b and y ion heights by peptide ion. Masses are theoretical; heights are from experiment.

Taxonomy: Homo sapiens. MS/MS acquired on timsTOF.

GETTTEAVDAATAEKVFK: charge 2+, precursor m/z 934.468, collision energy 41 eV
389.167 = 0.63 [b(4)]
490.214 = 0.55 [b(5)]
521.345 = 0.60 [y(4)]
619.257 = 1.00 [b(6)]
690.294 = 0.73 [b(7)]
789.362 = 0.81 [b(8)]
822.472 = 0.69 [y(7)]
893.509 = 0.69 [y(8)]
1079.573 = 0.09 [y(10)]
1249.679 = 0.44 [y(12)]
1378.721 = 0.62 [y(13)]
1479.769 = 0.55 [y(14)]

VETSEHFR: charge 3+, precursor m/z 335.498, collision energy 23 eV
322.187 = 0.82 [y(2)]
338.164 = 1.00 [y(5)^2+]
459.246 = 0.81 [y(3)]
588.289 = 0.47 [y(4)]
675.321 = 0.57 [y(5)]
776.369 = 0.21 [y(6)]

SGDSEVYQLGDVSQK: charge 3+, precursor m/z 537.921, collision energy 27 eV
317.164 = 0.34 [y(6)^2+]
362.203 = 0.30 [y(3)]
373.706 = 0.34 [y(7)^2+]
437.735 = 0.28 [y(8)^2+]
461.272 = 0.08 [y(4)]
476.162 = 0.23 [b(5)]
519.267 = 0.27 [y(9)^2+]
575.231 = 0.38 [b(6)]
576.299 = 0.21 [y(5)]
633.320 = 0.58 [y(6)]
633.322 = 1.00 [y(11)^2+]
738.294 = 0.26 [b(7)]
746.404 = 0.41 [y(7)]
866.353 = 0.15 [b(8)]
874.463 = 0.21 [y(8)]
1037.526 = 0.14 [y(9)]
1151.485 = 0.14 [b(11)]

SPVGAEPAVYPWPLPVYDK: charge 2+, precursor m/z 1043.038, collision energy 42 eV
341.182 = 0.98 [b(4)]
412.219 = 1.00 [b(5)]
541.262 = 0.77 [b(6)]
621.324 = 0.86 [y(5)]
638.314 = 0.57 [b(7)]
709.352 = 0.59 [b(8)]
734.408 = 0.31 [y(6)]
808.420 = 0.51 [b(9)]
831.461 = 0.77 [y(7)]
971.483 = 0.84 [b(10)]
1114.593 = 0.21 [y(9)]
1277.656 = 0.45 [y(10)]
1351.668 = 0.64 [b(13)]
1376.725 = 0.58 [y(11)]
1544.815 = 0.46 [y(13)]

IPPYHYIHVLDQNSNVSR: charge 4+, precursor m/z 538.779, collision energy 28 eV
361.219 = 1.00 [y(3)]
475.262 = 0.84 [y(4)]
562.294 = 0.82 [y(5)]
676.337 = 0.33 [y(6)]
738.885 = 0.91 [b(12)^2+]
771.382 = 0.47 [b(6)]
919.423 = 0.60 [y(8)]

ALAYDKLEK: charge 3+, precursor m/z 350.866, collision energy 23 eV
276.155 = 0.38 [y(2)]
398.216 = 0.15 [y(6)^2+]
433.735 = 0.63 [y(7)^2+]
517.334 = 0.54 [y(4)]
632.361 = 1.00 [y(5)]
795.425 = 0.40 [y(6)]
866.462 = 0.70 [y(7)]

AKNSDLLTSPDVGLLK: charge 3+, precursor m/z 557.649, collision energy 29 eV
260.197 = 0.57 [y(2)]
401.214 = 0.87 [b(4)]
465.748 = 1.00 [b(9)^2+]
516.241 = 0.23 [b(5)]
529.371 = 0.41 [y(5)]
629.325 = 0.56 [b(6)]
644.398 = 0.53 [y(6)]
741.451 = 0.65 [y(7)]
742.409 = 0.86 [b(7)]
828.483 = 0.99 [y(8)]
929.530 = 0.81 [y(9)]
930.489 = 0.69 [b(9)]

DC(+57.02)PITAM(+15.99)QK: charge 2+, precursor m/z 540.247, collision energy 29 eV
276.065 = 0.16 [b(2)]
373.118 = 0.59 [b(3)]
422.207 = 0.27 [y(3)]
486.202 = 0.36 [b(4)]
493.244 = 0.36 [y(4)]
587.249 = 0.29 [b(5)]
594.292 = 0.80 [y(5)]
707.376 = 0.37 [y(6)]
804.428 = 1.00 [y(7)]
805.322 = 0.04 [b(7)]
933.380 = 0.22 [b(8)]

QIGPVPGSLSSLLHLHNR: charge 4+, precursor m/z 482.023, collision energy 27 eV
426.221 = 0.54 [y(3)]
495.286 = 0.21 [y(8)^2+]
495.293 = 0.33 [b(5)]
538.802 = 0.36 [y(9)^2+]
539.305 = 1.00 [y(4)]
638.860 = 0.23 [y(11)^2+]
649.367 = 0.39 [b(7)]
667.370 = 0.65 [y(12)^2+]
676.364 = 0.40 [y(5)]
715.897 = 0.45 [y(13)^2+]
789.448 = 0.30 [y(6)]
902.532 = 0.36 [y(7)]
989.564 = 0.13 [y(8)]
1076.596 = 0.26 [y(9)]
1189.680 = 0.22 [y(10)]
1276.712 = 0.11 [y(11)]

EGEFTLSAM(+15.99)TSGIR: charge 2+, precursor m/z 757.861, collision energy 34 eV
463.182 = 0.46 [b(4)]
533.304 = 0.57 [y(5)]
564.230 = 0.30 [b(5)]
677.314 = 0.37 [b(6)]
680.340 = 0.15 [y(6)]
751.377 = 1.00 [y(7)]
838.409 = 0.29 [y(8)]
951.493 = 0.41 [y(9)]
1052.541 = 0.51 [y(10)]
1199.609 = 0.06 [y(11)]